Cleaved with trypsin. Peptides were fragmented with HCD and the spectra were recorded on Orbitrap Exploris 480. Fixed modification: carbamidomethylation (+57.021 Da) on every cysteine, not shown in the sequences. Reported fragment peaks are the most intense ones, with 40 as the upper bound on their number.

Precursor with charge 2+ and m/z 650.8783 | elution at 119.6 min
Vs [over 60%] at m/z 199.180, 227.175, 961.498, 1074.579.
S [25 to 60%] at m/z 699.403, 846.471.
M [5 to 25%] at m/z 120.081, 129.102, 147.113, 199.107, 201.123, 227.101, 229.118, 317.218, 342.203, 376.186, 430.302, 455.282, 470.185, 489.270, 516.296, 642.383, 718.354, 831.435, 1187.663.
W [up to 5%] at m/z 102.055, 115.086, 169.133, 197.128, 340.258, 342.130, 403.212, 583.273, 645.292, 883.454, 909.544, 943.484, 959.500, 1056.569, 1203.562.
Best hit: LLIDFGPDIGIK
Match confidence: 0.99
PTMs: none
Chemical formula: C62H101N13O17
Monoisotopic mass: 1299.7438 Da
Precursor mass error: -1.4 ppm
Matched intensity: 87%
Cleavages seen: 9 of 11
Measured neutral mass: 1299.742 Da
Residues the ladder does not order: P7-D8, G10-I11
Ions assigned:
  199.180 a2+
  227.175 b2+
  961.498 y9+
  1074.579 y10+
  846.471 y8+
  699.403 y7+
  642.383 y6+
  430.302 y4+
  229.118 internal ID
  120.081 F immonium
  317.218 y3+
  455.282 b4+
  201.123 internal ID-CO
  147.113 y1+
  376.186 internal IDF
  489.270 internal LIDF
  1187.663 y11+
  342.203 internal LID
  129.102 y1-H2O+
  340.258 b3+
  943.484 y9-H2O+
  1056.569 y10-H2O+